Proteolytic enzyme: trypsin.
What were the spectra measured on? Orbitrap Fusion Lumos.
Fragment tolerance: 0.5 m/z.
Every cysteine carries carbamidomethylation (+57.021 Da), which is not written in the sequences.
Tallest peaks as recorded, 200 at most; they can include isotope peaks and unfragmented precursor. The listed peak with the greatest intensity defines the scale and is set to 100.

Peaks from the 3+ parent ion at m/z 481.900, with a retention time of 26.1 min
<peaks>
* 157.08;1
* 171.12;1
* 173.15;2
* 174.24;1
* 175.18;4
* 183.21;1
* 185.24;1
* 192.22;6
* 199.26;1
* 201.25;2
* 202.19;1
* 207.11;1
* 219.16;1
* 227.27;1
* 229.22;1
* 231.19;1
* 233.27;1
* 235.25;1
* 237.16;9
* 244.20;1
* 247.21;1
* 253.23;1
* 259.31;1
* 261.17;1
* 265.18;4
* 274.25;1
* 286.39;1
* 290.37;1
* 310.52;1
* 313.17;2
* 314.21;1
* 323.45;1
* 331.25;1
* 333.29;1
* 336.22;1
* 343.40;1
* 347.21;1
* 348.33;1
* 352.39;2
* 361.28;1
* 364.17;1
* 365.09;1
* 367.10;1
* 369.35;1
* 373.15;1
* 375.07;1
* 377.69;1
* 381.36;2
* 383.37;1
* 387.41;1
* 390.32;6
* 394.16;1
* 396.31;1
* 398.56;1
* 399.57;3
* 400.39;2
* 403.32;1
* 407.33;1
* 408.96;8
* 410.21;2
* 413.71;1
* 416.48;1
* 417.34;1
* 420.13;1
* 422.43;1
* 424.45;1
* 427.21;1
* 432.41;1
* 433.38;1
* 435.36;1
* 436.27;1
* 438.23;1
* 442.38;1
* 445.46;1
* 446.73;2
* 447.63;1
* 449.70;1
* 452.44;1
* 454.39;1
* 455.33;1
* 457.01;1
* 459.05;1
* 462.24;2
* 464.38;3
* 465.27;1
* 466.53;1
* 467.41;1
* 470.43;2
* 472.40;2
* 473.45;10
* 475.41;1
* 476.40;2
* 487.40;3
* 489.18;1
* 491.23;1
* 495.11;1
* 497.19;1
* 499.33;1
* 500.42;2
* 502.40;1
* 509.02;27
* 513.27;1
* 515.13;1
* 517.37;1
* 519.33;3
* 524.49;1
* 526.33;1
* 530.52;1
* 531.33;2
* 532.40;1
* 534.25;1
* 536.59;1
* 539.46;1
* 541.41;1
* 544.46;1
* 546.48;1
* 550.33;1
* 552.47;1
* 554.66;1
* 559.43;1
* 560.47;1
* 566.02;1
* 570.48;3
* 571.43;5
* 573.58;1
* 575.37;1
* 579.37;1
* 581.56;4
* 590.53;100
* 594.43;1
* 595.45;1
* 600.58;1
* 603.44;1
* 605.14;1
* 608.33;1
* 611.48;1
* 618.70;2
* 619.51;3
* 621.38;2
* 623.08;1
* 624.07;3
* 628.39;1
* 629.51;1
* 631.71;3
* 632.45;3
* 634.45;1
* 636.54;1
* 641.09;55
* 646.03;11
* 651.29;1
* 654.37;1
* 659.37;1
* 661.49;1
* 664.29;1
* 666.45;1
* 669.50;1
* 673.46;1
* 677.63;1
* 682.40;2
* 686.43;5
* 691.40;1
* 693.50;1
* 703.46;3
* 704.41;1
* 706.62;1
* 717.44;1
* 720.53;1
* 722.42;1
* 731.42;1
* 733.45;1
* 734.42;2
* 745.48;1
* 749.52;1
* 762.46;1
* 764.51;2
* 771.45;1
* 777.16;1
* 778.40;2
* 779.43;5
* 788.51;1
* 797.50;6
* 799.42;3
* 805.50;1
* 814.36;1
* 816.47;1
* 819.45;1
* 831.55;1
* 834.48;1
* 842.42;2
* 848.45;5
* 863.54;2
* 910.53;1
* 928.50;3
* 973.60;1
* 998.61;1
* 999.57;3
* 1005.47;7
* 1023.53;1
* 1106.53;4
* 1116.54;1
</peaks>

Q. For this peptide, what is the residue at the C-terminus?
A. Arginine [R].

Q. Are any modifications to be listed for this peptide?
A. None to report.

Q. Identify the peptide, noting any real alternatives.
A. YTYAELGERADR, near certain

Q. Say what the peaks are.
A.
- y1, 175.18
- a2, 237.16
- b2, 265.18
- y7^2, 408.96
- y8^2, 473.45
- y9^2, 509.02
- y10^2, 590.53
- y11^2, 641.09
- y5, 646.03
- y6, 703.46
- y6 M+1, 704.41
- y7-NH3, 799.42
- y8-NH3, 928.50
- y9-NH3, 999.57

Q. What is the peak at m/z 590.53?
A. m/z 590.53 represents y10^2, namely the last 10 residues (YAELGERADR), charge 2+.